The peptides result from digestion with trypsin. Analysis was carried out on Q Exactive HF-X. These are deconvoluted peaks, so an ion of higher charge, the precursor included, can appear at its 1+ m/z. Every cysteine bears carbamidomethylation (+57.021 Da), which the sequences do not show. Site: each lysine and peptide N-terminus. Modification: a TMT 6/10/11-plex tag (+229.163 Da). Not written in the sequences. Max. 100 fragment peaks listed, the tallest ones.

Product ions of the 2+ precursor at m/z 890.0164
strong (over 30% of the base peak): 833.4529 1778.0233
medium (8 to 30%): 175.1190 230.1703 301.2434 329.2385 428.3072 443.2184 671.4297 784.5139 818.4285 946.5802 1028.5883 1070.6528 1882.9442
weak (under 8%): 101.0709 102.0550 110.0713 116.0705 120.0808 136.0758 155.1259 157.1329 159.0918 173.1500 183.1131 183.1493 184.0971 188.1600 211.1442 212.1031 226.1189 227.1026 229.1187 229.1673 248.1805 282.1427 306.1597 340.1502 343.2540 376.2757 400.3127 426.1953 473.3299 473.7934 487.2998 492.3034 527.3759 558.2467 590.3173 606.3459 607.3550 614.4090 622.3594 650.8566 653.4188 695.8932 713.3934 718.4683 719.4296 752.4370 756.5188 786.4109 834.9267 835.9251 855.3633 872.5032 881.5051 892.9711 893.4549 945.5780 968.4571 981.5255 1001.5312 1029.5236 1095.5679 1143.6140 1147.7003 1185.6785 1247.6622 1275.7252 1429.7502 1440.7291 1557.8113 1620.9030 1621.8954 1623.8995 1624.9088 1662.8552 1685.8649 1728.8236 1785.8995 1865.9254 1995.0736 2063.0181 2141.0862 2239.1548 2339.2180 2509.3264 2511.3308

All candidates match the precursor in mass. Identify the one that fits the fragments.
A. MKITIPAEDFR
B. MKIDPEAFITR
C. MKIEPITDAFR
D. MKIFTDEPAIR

MKIDPEAFITR, choice B. Per candidate, the matched b and y ions number 2 for A, 8 for B, 2 for C and 2 for D.

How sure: near certain
Fragment ions: 175.1190: y(1) | 607.3550: y(5) | 833.4529: y(7) | 718.4683: b(2) | 946.5802: b(4) | 622.3594: b(7)++ | 695.8932: b(8)++ | 752.4370: b(9)++ | 881.5051: prec-NH3++ | 102.0550: imm. E | 120.0808: imm. F | 230.1703: intact tag